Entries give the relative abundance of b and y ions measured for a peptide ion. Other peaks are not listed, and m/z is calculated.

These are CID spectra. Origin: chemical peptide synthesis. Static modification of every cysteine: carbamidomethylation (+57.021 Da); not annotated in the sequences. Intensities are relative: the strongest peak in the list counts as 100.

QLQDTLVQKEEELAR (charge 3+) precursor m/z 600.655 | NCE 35
175.119	4	y1
180.124	1	y3²⁺
242.150	8	b2
244.645	3	y4²⁺
246.156	14	y2
309.166	1	y5²⁺
359.240	29	y3
370.208	6	b3
373.688	3	y6²⁺
437.735	68	y7²⁺
485.235	6	b4
488.283	53	y4
501.764	64	y8²⁺
551.299	87	y9²⁺
586.283	7	b5
592.320	22	b10²⁺
607.841	47	y10²⁺
617.325	62	y5
656.841	6	b11²⁺
658.364	86	y11²⁺
699.367	6	b6
715.878	100	y12²⁺
721.362	4	b12²⁺
746.368	87	y6
798.436	4	b7
813.423	4	b14²⁺
836.449	5	y14²⁺
874.463	34	y7
926.494	4	b8
1002.521	14	y8
1054.589	2	b9
1101.590	2	y9
1183.632	1	b10
1214.674	1	y10
1312.674	1	b11
1315.722	1	y11

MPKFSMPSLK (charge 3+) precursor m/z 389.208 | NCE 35
147.113	1	y1
174.118	1	y3²⁺
179.101	1	b3²⁺
222.644	14	y4²⁺
229.101	1	b2
260.197	1	y2
288.165	1	y5²⁺
296.152	1	b5²⁺
331.681	1	y6²⁺
357.195	1	b3
361.672	16	b6²⁺
410.198	1	b7²⁺
444.282	31	y4
453.714	1	b8²⁺
469.262	3	y8²⁺
504.264	1	b4
510.256	1	b9²⁺
517.789	100	y9²⁺
575.322	1	y5
591.296	2	b5
662.354	1	y6
722.336	4	b6
809.423	2	y7
819.389	1	b7
906.421	1	b8
937.518	1	y8

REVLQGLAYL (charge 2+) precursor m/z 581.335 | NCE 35
286.151	1	b2
295.165	27	y2
313.685	1	b5²⁺
342.195	1	b6²⁺
366.202	11	y3
385.219	3	b3
398.737	5	b7²⁺
434.256	31	b8²⁺
479.286	1	y4
498.303	8	b4
515.788	100	b9²⁺
536.308	8	y5
626.362	13	b5
664.366	5	y6
683.383	2	b6
777.451	2	y7
796.468	34	b7
867.505	72	b8
876.519	1	y8
1005.562	1	y9
1030.568	8	b9

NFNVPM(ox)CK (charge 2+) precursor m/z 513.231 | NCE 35
147.113	1	y1
262.119	27	b2
276.119	1	y4²⁺
307.143	1	y2
325.654	1	y5²⁺
376.162	13	b3
382.675	1	y6²⁺
454.179	2	y3
456.209	7	y7²⁺
475.230	53	b4
551.232	100	y4
572.283	1	b5
650.300	19	y5
719.318	1	b6
764.343	56	y6
879.349	2	b7
911.411	1	y7

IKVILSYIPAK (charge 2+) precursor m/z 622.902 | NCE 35
218.150	1	y2
242.186	21	b2
284.215	1	b5²⁺
296.179	1	y5²⁺
315.203	29	y3
341.255	19	b3
396.237	1	y7²⁺
409.263	1	b7²⁺
428.287	6	y4
452.779	1	y8²⁺
454.339	15	b4
502.313	1	y9²⁺
514.331	1	b9²⁺
566.360	36	y10²⁺
567.423	21	b5
591.350	15	y5
654.455	9	b6
678.382	37	y6
791.466	38	y7
817.518	7	b7
904.550	52	y8
930.602	42	b8
1003.619	100	y9
1027.655	1	b9
1098.692	5	b10
1131.714	1	y10